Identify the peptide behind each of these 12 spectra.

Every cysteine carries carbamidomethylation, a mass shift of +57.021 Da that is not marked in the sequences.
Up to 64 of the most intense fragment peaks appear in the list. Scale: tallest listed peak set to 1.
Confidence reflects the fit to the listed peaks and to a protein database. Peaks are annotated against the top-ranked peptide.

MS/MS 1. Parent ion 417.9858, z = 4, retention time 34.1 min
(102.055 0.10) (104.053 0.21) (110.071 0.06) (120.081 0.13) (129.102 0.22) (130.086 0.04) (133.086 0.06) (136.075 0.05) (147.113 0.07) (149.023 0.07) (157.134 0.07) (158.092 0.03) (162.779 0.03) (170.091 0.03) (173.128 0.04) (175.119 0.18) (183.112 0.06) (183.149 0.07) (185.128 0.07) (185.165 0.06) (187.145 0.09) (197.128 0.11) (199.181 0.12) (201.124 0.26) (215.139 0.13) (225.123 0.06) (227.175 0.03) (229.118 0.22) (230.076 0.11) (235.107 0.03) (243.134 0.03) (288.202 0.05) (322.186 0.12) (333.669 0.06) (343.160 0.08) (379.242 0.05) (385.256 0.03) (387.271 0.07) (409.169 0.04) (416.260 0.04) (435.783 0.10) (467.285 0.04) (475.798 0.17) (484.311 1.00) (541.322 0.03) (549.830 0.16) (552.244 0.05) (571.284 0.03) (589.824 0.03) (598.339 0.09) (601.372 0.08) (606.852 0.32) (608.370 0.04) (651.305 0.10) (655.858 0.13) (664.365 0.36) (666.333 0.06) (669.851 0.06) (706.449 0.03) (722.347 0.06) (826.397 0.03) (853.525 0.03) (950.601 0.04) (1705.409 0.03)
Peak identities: y_1+ at 175.12 | y_2+ at 288.20 | y_3+ at 416.26 | y_5+ at 601.37 | y_6++ at 379.24 | y_7++ at 435.78 | y_8++ at 484.31 | y_9++ at 549.83 | y_10++ at 606.85 | y_11++ at 664.37 | b_2+ at 229.12 | y_1-NH3+ at 158.09 | y_8-NH3++ at 475.80 | y_9-NH3++ at 541.32 | y_10-NH3++ at 598.34 | y_11-NH3++ at 655.86 | a_2+ at 201.12 | internal EL-CO at 215.14 | internal EL-H2O at 225.12 | internal DN at 230.08 | internal EL at 243.13 | internal LDN at 343.16 | immonium E at 102.06 | immonium M at 104.05
Proposed peptide: VELDNMPLRGKQLR
Probability correct: 99%
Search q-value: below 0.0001 | Taxon: Homo sapiens

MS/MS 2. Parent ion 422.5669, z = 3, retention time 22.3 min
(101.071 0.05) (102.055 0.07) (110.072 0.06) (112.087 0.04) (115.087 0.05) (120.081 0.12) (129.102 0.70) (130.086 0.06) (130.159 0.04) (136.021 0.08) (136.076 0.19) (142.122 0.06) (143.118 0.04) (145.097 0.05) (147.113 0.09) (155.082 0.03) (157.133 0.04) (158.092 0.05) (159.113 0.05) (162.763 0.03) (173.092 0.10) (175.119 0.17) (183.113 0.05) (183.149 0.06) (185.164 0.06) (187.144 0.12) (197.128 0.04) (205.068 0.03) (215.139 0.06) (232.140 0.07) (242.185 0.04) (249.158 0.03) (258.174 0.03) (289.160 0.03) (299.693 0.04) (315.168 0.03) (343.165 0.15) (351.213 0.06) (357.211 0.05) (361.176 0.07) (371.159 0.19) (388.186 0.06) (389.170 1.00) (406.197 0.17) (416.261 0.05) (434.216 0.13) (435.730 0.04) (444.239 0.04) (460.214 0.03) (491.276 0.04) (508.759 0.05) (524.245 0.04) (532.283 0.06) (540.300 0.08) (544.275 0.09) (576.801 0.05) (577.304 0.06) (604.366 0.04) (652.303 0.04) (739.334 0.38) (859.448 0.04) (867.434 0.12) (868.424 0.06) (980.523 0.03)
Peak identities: y_1+ at 175.12 | y_2+ at 232.14 | y_3+ at 361.18 | y_4+ at 524.25 | y_5+ at 652.30 | y_6+ at 739.33 | y_7+ at 867.43 | y_7++ at 434.22 | y_8+ at 980.52 | y_10++ at 576.80 | b_2+ at 215.14 | y_1-NH3+ at 158.09 | b_2-H2O+ at 197.13 | a_2+ at 187.14 | immonium Q at 101.07 | immonium E at 102.06 | immonium R-NH3 at 112.09 | immonium Y at 136.08 | y_10++ M+1 at 577.30
Proposed peptide: ITALKSQYEGR
Probability correct: 99%
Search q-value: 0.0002 | Taxon: Homo sapiens

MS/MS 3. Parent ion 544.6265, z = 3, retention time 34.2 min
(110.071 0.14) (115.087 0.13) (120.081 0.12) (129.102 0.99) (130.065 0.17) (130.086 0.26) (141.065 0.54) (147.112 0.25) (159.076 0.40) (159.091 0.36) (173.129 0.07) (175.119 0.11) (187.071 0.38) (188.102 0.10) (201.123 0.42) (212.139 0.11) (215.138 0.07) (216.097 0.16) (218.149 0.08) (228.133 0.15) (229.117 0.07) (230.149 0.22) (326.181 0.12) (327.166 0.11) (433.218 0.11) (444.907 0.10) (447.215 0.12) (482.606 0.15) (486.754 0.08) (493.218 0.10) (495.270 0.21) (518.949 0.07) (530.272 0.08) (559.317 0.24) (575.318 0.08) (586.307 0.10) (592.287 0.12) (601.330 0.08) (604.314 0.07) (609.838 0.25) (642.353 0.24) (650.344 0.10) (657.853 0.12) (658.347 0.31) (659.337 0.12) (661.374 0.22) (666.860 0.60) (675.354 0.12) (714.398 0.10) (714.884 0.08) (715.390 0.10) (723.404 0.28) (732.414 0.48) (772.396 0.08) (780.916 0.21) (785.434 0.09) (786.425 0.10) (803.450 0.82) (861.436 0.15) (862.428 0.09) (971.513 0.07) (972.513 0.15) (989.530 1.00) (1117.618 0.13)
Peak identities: y_1+ at 147.11 | y_2+ at 218.15 | y_5+ at 661.37 | y_6+ at 732.41 | y_7+ at 803.45 | y_8+ at 989.53 | y_8++ at 495.27 | y_9+ at 1117.62 | y_9++ at 559.32 | y_10++ at 609.84 | y_11++ at 666.86 | y_11+++ at 444.91 | y_12++ at 723.40 | y_12+++ at 482.61 | y_13++ at 780.92 | b_2+ at 187.07 | y_1-H2O+ at 129.10 | y_1-NH3+ at 130.09 | y_2-NH3+ at 201.12 | y_6-H2O+ at 714.40 | y_6-NH3+ at 715.39 | y_7-H2O+ at 785.43 | y_7-NH3+ at 786.43 | y_8-NH3+ at 972.51 | y_8-NH3++ at 486.75 | y_10-NH3++ at 601.33 | y_11-H2O++ at 657.85 | y_11-NH3++ at 658.35 | y_12-NH3++ at 714.88 | y_13-NH3++ at 772.40 | a_2+ at 159.08 | internal NT-CO at 188.10 | internal TK-H2O at 212.14 | internal NT at 216.10 | internal IN at 228.13 | internal DI at 229.12 | internal TK at 230.15 | internal NTKW at 530.27 | immonium W at 159.09
Proposed peptide: ADINTKWAATRWAK
Probability correct: 99%
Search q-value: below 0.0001 | Taxon: Homo sapiens

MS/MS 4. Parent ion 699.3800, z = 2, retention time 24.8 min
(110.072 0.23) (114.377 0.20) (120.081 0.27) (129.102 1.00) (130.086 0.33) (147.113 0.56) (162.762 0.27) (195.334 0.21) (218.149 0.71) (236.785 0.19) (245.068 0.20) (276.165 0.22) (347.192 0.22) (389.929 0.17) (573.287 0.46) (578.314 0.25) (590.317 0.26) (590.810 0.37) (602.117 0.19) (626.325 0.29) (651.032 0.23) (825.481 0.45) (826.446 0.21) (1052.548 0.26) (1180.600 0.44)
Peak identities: y_1+ at 147.11 | y_2+ at 218.15 | y_3+ at 347.19 | y_5+ at 573.29 | y_10++ at 590.32 | b_7+ at 825.48 | b_10+ at 1180.60 | b_10++ at 590.81 | b_11++ at 626.33 | y_1-H2O+ at 129.10 | y_1-NH3+ at 130.09 | immonium H at 110.07 | immonium F at 120.08
Proposed peptide: FAVHRITPEEAK
Probability correct: 90%
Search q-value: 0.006 | Taxon: Homo sapiens

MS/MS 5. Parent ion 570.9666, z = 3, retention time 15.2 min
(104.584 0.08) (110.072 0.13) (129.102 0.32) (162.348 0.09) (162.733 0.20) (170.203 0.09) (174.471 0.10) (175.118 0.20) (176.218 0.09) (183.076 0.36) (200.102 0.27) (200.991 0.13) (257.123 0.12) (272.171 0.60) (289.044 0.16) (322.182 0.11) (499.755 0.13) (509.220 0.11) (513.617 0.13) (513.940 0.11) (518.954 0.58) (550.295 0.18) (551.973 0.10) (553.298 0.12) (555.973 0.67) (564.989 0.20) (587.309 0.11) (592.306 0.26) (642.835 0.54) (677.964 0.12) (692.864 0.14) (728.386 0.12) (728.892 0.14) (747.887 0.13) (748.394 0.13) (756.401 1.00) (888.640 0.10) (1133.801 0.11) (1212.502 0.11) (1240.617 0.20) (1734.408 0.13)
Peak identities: y_1+ at 175.12 | y_2+ at 272.17 | y_9++ at 499.76 | y_11++ at 592.31 | y_12++ at 642.84 | y_15++ at 756.40 | b_2+ at 200.10 | b_3+ at 257.12 | y_15-NH3++ at 747.89 | b_2-NH3+ at 183.08 | y_15-NH3++ M+1 at 748.39
Proposed peptide: AQGAVTGKPRGEGTEPR
Probability correct: 90%
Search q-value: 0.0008 | Taxon: Homo sapiens

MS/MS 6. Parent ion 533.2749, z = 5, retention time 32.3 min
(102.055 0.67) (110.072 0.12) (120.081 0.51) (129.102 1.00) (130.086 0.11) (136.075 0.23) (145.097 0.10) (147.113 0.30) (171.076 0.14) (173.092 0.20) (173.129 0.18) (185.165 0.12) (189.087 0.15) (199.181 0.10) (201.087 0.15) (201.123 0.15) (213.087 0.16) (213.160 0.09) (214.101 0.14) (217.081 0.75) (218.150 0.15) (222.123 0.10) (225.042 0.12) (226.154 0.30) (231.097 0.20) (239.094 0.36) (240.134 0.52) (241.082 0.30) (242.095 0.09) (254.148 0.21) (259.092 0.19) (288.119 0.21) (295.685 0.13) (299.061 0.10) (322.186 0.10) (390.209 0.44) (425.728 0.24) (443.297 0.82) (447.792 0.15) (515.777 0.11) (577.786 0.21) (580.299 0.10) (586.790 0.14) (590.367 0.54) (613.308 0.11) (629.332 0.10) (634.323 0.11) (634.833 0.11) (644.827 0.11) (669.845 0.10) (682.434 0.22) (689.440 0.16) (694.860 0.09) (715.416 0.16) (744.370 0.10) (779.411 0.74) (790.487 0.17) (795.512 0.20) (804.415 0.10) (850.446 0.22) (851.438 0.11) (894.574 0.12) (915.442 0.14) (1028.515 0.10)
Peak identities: y_1+ at 147.11 | y_2+ at 218.15 | y_4+ at 443.30 | y_5+ at 590.37 | y_5++ at 295.69 | y_6+ at 689.44 | y_7+ at 790.49 | b_10++ at 586.79 | y_1-H2O+ at 129.10 | y_1-NH3+ at 130.09 | y_2-NH3+ at 201.12 | y_9-H2O++ at 515.78 | y_10-H2O++ at 580.30 | y_11-H2O++ at 644.83 | b_2-H2O+ at 240.13 | b_10-H2O++ at 577.79 | b_11-H2O++ at 634.32 | b_11-NH3++ at 634.83 | b_12-H2O++ at 669.85 | a_1+ at 102.06 | immonium F at 120.08
Proposed peptide: EKPKSDKTEEIAEEEETVFPKAK
Probability correct: 90%
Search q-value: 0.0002 | Taxon: Homo sapiens

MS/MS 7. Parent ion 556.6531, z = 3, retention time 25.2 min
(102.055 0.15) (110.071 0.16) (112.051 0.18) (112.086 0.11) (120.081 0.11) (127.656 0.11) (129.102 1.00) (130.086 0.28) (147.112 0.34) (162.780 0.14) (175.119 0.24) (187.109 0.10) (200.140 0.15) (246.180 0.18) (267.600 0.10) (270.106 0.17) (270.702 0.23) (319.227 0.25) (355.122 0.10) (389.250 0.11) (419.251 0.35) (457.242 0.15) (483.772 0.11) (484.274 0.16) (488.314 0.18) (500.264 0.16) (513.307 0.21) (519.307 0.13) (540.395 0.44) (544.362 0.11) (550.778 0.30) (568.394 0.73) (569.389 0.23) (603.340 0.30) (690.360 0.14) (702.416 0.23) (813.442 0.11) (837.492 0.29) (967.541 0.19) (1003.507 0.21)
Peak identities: y_1+ at 147.11 | y_2+ at 246.18 | y_4+ at 488.31 | y_5+ at 603.34 | y_6+ at 702.42 | y_9+ at 1003.51 | y_10++ at 550.78 | b_5+ at 568.39 | b_8+ at 837.49 | b_8++ at 419.25 | b_9++ at 483.77 | y_1-H2O+ at 129.10 | y_1-NH3+ at 130.09 | y_7-H2O+ at 813.44 | a_5+ at 540.40 | internal PGD at 270.11 | internal VDNK at 457.24 | immonium E at 102.06 | immonium R-NH3 at 112.09
Proposed peptide: KRLGLPGDEVDNKVK
Probability correct: 99%
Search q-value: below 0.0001 | Taxon: Homo sapiens

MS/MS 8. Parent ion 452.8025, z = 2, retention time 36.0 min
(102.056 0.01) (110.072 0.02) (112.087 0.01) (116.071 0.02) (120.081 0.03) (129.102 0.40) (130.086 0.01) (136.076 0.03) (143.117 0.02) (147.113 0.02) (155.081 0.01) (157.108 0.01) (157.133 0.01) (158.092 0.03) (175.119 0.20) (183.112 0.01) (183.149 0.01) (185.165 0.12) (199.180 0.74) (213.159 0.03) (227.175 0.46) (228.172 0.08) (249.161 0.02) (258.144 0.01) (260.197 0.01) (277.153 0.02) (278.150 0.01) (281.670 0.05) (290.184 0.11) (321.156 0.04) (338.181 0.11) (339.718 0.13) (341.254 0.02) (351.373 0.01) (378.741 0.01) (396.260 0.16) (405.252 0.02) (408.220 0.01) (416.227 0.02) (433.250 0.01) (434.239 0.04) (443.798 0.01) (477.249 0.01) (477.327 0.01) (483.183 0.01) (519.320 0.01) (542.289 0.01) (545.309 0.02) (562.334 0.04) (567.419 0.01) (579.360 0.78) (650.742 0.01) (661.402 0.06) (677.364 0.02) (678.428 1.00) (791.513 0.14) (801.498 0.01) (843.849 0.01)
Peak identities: y_1+ at 175.12 | y_2+ at 338.18 | y_4+ at 579.36 | y_4++ at 290.18 | y_5+ at 678.43 | y_5++ at 339.72 | y_6+ at 791.51 | y_6++ at 396.26 | b_2+ at 227.18 | b_5+ at 567.42 | y_1-H2O+ at 157.11 | y_1-NH3+ at 158.09 | y_2-NH3+ at 321.16 | y_3-NH3+ at 434.24 | y_4-NH3+ at 562.33 | y_4-NH3++ at 281.67 | y_5-NH3+ at 661.40 | a_2+ at 199.18 | prec-H2O++ at 443.80 | internal LV-CO at 185.17 | internal LV at 213.16 | internal VK at 228.17 | internal LY-CO at 249.16 | internal LY at 277.15 | internal LVK at 341.25 | internal KLY at 405.25 | immonium R-NH3 at 112.09 | immonium Y at 136.08
Proposed peptide: LLVKLYR
Probability correct: 98%
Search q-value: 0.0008

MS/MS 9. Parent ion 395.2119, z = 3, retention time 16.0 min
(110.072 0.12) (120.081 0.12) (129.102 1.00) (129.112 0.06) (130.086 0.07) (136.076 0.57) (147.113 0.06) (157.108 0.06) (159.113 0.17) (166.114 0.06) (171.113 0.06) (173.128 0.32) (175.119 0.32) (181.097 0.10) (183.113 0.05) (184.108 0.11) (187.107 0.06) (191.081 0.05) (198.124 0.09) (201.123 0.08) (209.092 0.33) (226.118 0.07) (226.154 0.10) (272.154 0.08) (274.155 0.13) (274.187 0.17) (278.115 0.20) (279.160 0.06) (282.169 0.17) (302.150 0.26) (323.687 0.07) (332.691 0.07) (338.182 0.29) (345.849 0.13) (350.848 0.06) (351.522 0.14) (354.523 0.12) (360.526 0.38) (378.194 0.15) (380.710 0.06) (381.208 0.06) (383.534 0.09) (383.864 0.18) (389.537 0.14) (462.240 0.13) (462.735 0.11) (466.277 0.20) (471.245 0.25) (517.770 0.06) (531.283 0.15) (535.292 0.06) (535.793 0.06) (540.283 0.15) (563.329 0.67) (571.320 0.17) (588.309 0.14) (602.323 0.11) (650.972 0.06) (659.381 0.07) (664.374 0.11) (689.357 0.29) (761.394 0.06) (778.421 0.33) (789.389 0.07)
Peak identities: y_1+ at 175.12 | y_2+ at 338.18 | y_3+ at 466.28 | y_4+ at 563.33 | y_4++ at 282.17 | y_5+ at 664.37 | y_5++ at 332.69 | y_6+ at 778.42 | y_7++ at 471.25 | y_8++ at 535.29 | y_1-H2O+ at 157.11 | y_5-H2O++ at 323.69 | y_6-NH3+ at 761.39 | y_6-H2O++ at 380.71 | y_7-H2O++ at 462.24 | y_7-NH3++ at 462.74 | b_2-NH3+ at 226.12 | b_5-H2O++ at 302.15 | prec-NH3+++ at 389.54 | immonium R at 129.11 | immonium Y at 136.08 | y_8++ M+1 at 535.79
Proposed peptide: NKYNTPKYR
Probability correct: 99%
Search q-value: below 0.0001 | Taxon: Homo sapiens

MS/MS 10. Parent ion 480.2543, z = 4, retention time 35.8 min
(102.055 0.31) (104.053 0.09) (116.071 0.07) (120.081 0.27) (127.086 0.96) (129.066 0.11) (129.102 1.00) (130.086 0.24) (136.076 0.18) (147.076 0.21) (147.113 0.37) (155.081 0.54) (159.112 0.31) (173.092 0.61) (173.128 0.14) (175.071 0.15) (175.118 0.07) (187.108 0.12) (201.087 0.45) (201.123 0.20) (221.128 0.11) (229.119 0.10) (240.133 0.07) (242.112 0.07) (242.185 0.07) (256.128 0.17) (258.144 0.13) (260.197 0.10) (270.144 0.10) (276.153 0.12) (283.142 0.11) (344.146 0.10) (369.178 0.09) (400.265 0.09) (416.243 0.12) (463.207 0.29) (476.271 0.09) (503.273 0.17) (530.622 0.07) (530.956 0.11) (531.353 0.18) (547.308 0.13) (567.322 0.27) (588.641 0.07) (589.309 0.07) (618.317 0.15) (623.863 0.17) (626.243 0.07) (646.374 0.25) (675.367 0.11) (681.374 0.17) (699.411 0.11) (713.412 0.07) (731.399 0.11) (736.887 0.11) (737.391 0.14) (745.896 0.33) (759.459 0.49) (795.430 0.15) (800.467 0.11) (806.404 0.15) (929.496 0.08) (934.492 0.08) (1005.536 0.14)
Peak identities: y_1+ at 147.11 | y_2+ at 276.15 | y_4+ at 476.27 | y_5+ at 547.31 | y_6+ at 675.37 | y_7+ at 806.40 | y_8+ at 934.49 | y_9+ at 1005.54 | y_9++ at 503.27 | y_10++ at 567.32 | y_11++ at 623.86 | y_11+++ at 416.24 | y_12++ at 681.37 | y_13++ at 745.90 | y_14++ at 795.43 | y_14+++ at 530.62 | y_16+++ at 588.64 | b_2+ at 155.08 | b_3+ at 242.11 | y_1-H2O+ at 129.10 | y_1-NH3+ at 130.09 | y_2-H2O+ at 258.14 | y_13-H2O++ at 736.89 | y_13-NH3++ at 737.39 | a_2+ at 127.09 | internal SS-CO at 147.08 | internal SV-CO at 159.11 | internal SI-CO at 173.13 | internal SS at 175.07 | internal SV at 187.11 | internal SI at 201.12 | internal VE at 229.12 | internal IK at 242.19 | internal VED at 344.15 | immonium E at 102.06 | immonium M at 104.05 | y_14+++ M+1 at 530.96
Proposed peptide: GPSSVEDIKAKMQASIEK
Probability correct: 99%
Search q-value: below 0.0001 | Taxon: Homo sapiens

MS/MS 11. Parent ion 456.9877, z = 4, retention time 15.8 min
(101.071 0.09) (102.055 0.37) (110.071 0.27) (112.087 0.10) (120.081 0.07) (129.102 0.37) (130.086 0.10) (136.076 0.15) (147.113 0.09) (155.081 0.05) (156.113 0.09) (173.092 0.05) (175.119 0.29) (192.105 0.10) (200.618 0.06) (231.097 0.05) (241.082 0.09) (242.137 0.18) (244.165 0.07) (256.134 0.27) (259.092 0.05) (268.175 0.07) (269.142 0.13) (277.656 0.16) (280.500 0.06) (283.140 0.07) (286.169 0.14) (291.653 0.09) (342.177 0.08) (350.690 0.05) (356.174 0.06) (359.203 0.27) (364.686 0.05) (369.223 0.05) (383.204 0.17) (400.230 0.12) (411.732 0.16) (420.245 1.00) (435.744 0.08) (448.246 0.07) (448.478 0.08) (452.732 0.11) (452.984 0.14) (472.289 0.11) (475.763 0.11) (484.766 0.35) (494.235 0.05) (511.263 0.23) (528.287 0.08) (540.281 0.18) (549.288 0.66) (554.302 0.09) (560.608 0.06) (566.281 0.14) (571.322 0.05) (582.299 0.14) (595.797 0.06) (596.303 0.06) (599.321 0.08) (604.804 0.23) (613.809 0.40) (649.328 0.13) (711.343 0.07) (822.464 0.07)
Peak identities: y_1+ at 175.12 | y_3+ at 359.20 | y_4+ at 472.29 | y_7++ at 420.25 | y_7+++ at 280.50 | y_8++ at 484.77 | y_9++ at 549.29 | y_10++ at 613.81 | y_11++ at 649.33 | y_14+++ at 566.28 | b_3+ at 400.23 | b_3++ at 200.62 | b_4+ at 528.29 | b_5+ at 599.32 | b_6++ at 364.69 | y_3-NH3+ at 342.18 | y_7-NH3+ at 822.46 | y_7-NH3++ at 411.73 | y_8-H2O++ at 475.76 | y_9-H2O++ at 540.28 | y_10-H2O++ at 604.80 | b_2-NH3+ at 268.18 | b_3-NH3+ at 383.20 | b_3-NH3++ at 192.11 | b_4-NH3+ at 511.26 | b_4-NH3++ at 256.13 | b_5-NH3+ at 582.30 | b_5-NH3++ at 291.65 | b_6-NH3+ at 711.34 | b_6-NH3++ at 356.17 | prec-NH3++++ at 452.73 | internal EE-CO at 231.10 | internal EE-H2O at 241.08 | internal EE at 259.09 | immonium Q at 101.07 | immonium E at 102.06 | immonium R-NH3 at 112.09 | prec-NH3++++ M+1 at 452.98
Proposed peptide: KRDQAEEEPNRIPSR
Probability correct: 99%
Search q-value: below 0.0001 | Taxon: Homo sapiens

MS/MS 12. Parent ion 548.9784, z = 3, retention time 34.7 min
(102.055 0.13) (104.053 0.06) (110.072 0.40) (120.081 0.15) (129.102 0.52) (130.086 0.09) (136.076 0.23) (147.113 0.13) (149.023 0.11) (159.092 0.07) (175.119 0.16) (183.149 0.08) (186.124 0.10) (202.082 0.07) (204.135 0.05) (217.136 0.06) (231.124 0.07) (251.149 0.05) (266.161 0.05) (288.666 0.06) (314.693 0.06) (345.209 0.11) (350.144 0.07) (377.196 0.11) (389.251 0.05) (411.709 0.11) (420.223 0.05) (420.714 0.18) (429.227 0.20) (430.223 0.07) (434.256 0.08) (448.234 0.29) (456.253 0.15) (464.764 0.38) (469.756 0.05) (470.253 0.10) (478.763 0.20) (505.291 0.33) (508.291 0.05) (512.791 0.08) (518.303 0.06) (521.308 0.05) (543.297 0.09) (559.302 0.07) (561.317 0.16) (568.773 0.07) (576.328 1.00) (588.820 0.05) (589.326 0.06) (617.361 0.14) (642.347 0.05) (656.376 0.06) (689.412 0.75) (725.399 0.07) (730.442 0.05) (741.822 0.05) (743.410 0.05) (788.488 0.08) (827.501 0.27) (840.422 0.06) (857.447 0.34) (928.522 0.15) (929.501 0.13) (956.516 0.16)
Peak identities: y_1+ at 147.11 | y_3+ at 434.26 | y_4+ at 505.29 | y_5+ at 576.33 | y_5++ at 288.67 | y_6+ at 689.41 | y_6++ at 345.21 | y_7+ at 788.49 | b_5+ at 656.38 | b_6+ at 743.41 | b_7+ at 857.45 | b_7++ at 429.23 | b_8+ at 956.52 | b_8++ at 478.76 | y_1-H2O+ at 129.10 | y_1-NH3+ at 130.09 | y_5-NH3+ at 559.30 | b_6-H2O+ at 725.40 | b_7-NH3+ at 840.42 | b_7-H2O++ at 420.22 | b_7-NH3++ at 420.71 | b_8-H2O++ at 469.76 | b_8-NH3++ at 470.25 | a_8+ at 928.52 | internal SN at 202.08 | internal AAMR at 430.22 | immonium E at 102.06 | immonium M at 104.05
Proposed peptide: KREELSNVLAAMRK
Probability correct: 99%
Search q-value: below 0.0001 | Taxon: Homo sapiens

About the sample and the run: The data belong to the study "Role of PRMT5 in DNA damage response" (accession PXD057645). This one is from Homo sapiens. Recorded for this sample: treatment: untreated. The protease here was trypsin. Instrument: Orbitrap Exploris 240 (fragmentation by HCD).